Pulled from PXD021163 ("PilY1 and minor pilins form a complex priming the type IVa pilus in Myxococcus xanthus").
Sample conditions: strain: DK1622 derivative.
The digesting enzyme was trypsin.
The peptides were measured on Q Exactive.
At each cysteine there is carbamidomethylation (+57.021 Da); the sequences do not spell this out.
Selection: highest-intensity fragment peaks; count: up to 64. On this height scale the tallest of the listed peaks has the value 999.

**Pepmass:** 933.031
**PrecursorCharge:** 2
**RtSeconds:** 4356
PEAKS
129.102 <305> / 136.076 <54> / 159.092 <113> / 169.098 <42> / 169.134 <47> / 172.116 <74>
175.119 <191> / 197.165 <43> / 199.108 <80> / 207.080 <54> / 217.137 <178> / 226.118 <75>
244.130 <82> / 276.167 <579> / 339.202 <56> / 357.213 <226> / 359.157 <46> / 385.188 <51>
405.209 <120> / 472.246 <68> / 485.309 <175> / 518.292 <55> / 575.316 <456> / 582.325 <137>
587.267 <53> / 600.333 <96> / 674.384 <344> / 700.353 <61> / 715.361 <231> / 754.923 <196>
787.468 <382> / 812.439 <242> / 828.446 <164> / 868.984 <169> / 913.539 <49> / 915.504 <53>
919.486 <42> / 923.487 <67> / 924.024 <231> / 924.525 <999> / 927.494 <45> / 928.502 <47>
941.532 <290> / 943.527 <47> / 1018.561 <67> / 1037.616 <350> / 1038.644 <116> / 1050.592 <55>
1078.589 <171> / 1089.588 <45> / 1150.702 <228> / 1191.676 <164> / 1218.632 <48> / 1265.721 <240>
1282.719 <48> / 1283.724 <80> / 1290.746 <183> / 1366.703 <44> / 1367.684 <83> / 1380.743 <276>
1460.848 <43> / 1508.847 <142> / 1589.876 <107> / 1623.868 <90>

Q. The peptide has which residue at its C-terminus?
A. Arginine, written R.

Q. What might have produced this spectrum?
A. KLDKDDLLHLVGLETR
P(correct): 99%

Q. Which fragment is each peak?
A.
y1 175.119
y2 276.167
y3 405.209
y4 518.292
y5 575.316
y6 674.384
y7 787.468
y8 924.525
y9 1037.616
y10 1150.702
y11 1265.721
y12 1380.743
y13 1508.847
y13++ 754.923
y14 1623.868
y14++ 812.439
y15++ 868.984
b3 357.213
b4 485.309
b5 600.333
b6 715.361
b7 828.446
b8 941.532
b9 1078.589
b10 1191.676
b11 1290.746
b13 1460.848
b14 1589.876
b3-H2O 339.202
b5-H2O 582.325
a8 913.539
a9 1050.592
parent-H2O++ 924.024
int. DK 244.130
int. DKD 359.157

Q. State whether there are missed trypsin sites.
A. The number of missed sites is 2: after K1 and K4.

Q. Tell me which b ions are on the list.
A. b3, b4, b5, b6, b7, b8, b9, b10, b11, b13 and b14.

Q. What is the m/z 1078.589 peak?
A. m/z 1078.589 corresponds to b9, i.e. the first 9 residues (KLDKDDLLH), charge 1+.

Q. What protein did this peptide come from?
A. YtxH domain-containing protein (MXAN_2720, Q1D8T6), residues 9 to 24.